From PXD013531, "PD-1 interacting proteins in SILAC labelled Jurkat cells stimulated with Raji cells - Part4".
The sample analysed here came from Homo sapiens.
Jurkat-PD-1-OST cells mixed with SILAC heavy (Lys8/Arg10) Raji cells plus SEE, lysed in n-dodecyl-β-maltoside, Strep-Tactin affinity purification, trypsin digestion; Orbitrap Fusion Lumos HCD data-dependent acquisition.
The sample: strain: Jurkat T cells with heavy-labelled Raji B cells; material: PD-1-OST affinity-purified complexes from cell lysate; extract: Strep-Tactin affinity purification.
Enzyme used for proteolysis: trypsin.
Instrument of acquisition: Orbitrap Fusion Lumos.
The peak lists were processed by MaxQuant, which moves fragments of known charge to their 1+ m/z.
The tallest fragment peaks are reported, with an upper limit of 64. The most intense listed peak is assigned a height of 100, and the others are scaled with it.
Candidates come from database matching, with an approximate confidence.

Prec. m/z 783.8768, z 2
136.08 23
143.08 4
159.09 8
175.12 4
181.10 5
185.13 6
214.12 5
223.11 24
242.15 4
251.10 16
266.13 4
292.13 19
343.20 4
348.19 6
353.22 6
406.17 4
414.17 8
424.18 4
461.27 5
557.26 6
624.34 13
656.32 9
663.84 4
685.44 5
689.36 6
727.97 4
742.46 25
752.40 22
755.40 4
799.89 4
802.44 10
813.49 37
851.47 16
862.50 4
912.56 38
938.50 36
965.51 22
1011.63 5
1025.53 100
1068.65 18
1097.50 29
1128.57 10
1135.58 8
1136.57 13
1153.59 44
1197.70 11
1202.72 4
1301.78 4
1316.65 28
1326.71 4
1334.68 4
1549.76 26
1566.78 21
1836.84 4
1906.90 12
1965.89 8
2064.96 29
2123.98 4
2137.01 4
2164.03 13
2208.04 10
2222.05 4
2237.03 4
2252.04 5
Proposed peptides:
* SYYQSSVQYLYR[Label:13C(6)15N(4)]: confident, 99%
Elemental formula: C66[13C]6H101N13[15N]4O22
Precursor error: +0.0 ppm
Bonds covered: 10 of 11
Source protein: Dynein axonemal assembly factor 5 (DNAAF5, Q86Y56)
Organism: Homo sapiens
Precursor neutral mass: 1565.739 Da
Order taken from the database: S1-Y2
Fragment assignments:
185.13: y1
348.19: y2
461.27: y3
624.34: y4
752.40: y5
851.47: y6
938.50: y7
1025.53: y8
1153.59: y9
1316.65: y10
251.10: b2
414.17: b3
1135.58: y9-H2O
1136.57: y9-NH3
223.11: a2
292.13: internal YQ
136.08: imm(Y)